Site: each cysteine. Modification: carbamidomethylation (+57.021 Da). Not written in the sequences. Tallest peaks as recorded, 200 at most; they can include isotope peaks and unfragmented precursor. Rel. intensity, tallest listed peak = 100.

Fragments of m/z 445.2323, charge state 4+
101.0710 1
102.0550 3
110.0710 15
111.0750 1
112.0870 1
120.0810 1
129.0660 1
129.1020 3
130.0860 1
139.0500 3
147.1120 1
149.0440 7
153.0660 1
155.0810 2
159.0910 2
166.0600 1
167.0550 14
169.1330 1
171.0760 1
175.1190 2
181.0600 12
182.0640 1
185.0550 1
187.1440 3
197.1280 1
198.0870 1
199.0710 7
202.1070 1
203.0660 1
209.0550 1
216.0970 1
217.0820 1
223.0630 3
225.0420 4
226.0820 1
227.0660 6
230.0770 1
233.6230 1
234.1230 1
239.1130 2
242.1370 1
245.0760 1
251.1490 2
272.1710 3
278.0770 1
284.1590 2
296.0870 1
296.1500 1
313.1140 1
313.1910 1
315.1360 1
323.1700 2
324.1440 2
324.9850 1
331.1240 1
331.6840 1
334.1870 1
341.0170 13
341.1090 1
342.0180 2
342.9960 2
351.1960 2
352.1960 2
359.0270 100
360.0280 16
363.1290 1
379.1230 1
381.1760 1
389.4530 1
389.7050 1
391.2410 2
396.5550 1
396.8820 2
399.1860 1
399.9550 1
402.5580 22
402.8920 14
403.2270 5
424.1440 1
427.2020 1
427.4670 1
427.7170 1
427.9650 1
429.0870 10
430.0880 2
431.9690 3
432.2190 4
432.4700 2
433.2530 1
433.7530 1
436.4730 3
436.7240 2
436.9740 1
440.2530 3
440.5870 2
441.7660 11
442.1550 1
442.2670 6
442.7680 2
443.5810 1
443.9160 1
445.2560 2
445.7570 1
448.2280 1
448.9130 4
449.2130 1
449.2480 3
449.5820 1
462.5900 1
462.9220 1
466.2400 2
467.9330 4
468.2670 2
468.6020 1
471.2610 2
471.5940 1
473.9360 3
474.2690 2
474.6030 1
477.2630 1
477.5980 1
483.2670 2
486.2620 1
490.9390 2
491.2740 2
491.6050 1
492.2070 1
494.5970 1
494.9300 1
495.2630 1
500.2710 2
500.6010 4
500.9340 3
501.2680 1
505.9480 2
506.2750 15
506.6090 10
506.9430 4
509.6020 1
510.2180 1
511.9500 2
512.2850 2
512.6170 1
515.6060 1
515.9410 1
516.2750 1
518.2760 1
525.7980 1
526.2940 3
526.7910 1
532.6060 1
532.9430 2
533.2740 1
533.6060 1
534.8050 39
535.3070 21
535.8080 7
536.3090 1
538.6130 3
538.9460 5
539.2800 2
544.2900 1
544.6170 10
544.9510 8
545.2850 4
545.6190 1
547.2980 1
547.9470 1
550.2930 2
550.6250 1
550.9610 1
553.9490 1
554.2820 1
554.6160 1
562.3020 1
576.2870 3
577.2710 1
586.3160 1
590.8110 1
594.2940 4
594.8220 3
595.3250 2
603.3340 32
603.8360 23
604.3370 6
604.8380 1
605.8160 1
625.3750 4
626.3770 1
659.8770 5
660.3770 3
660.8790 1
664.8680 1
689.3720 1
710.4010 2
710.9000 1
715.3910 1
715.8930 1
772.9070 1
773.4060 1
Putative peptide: EDNTIHWTRPQKPR (almost certain, 99%)
Modifications: none; Calculated monoisotopic mass: 1776.9020 Da; Matched intensity: 41%; Bonds covered: 11 of 13; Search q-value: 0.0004; Protein match: Alpha-2-macroglobulin (A2M, Q7SIH1); Residues: 1214-1227; Taxon: Bos taurus; Measured neutral mass: 1776.900 Da; Residues the ladder does not order: P10-K12
Fragment assignments: 175.12 y1 | 272.17 y2 | 625.38 y5 | 313.19 y5++ | 391.24 y6++ | 441.77 y7++ | 534.81 y8++ | 603.33 y9++ | 402.56 y9+++ | 659.88 y10++ | 440.25 y10+++ | 710.40 y11++ | 473.94 y11+++ | 511.95 y12+++ | 550.29 y13+++ | 245.08 b2 | 577.27 b9++ | 433.25 y7-NH3++ | 525.80 y8-H2O++ | 526.29 y8-NH3++ | 594.82 y9-NH3++ | 227.07 b2-H2O | 341.11 b3-H2O | 442.16 b4-H2O | 102.06 a1 | 217.08 a2 | 331.12 a3 | 334.19 int. TIH-H2O | 352.20 int. TIH | 466.24 int. NTIH | 483.27 int. TRPQ | 101.07 imm(Q) | 110.07 imm(H) | 112.09 imm(R-NH3) | 159.09 imm(W) | 111.08 imm(H) 13C | 402.89 y9+++ 13C | 403.23 y9+++ 13C2 | 433.75 y7-NH3++ 13C | 440.59 y10+++ 13C | 442.27 y7++ 13C | 442.77 y7++ 13C2 | 474.27 y11+++ 13C | 474.60 y11+++ 13C2 | 512.29 y12+++ 13C | 512.62 y12+++ 13C2 | 526.79 y8-NH3++ 13C | 535.31 y8++ 13C | 535.81 y8++ 13C2 | 536.31 y8++ 13C3 | 550.63 y13+++ 13C | 550.96 y13+++ 13C2 | 595.33 y9-NH3++ 13C | 603.84 y9++ 13C | 604.34 y9++ 13C2 | 604.84 y9++ 13C3 | 626.38 y5 13C | 660.38 y10++ 13C | 660.88 y10++ 13C2 | 710.90 y11++ 13C

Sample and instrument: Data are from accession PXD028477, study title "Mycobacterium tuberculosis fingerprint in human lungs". Species in the dataset: Homo sapiens and Mycobacterium tuberculosis H37Rv. Conditions of this sample: material: exhaled breath condensate; extract: total protein, trypsin digest. Peptides were generated by digestion with trypsin. Spectrometer: Q Exactive HF-X.